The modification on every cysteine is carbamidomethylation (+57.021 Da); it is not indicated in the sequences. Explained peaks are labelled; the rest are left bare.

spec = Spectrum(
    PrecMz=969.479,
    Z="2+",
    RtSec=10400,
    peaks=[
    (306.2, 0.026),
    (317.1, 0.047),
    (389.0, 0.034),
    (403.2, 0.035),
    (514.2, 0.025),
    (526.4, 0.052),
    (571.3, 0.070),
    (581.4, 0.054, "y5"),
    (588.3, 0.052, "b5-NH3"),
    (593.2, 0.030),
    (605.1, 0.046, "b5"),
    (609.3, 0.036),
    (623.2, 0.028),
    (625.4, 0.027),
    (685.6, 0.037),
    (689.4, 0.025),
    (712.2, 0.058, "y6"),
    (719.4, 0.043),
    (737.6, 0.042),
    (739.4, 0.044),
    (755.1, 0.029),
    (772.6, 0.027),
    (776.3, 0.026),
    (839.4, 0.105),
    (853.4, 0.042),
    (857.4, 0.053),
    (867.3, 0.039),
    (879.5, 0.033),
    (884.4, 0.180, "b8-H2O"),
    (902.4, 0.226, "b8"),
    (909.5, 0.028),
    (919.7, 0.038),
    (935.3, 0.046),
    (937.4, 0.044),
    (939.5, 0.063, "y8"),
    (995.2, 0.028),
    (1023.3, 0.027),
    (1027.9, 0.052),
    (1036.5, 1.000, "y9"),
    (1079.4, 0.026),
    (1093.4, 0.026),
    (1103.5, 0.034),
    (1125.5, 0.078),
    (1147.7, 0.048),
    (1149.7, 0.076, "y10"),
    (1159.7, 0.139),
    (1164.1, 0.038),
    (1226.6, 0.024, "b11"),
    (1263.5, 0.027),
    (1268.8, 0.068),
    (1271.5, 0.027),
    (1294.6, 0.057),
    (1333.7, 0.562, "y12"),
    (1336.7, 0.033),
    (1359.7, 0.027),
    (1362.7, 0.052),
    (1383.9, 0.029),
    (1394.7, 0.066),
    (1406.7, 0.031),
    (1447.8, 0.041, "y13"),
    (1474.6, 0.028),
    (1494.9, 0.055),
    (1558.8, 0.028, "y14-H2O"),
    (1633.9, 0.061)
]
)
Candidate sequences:
1. AFE[Methyl]ENPSLPNLMDAFTK | very weak
2. AFEE[Methyl]NPSLPNLMDAFTK | very weak
Same sequence; the site is what is uncertain.
Precursor neutral mass: 1936.943 Da

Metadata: The sample is from Leishmania donovani. Conditions of this sample: strain: HU3; material: promastigote cells; time: mid-logarithmic growth phase; medium: RPMI with 10% fetal bovine serum and hemin. Protease: trypsin. The measurements were made on LTQ Orbitrap Velos. MS2 resolution: low (0.5 m/z tolerance).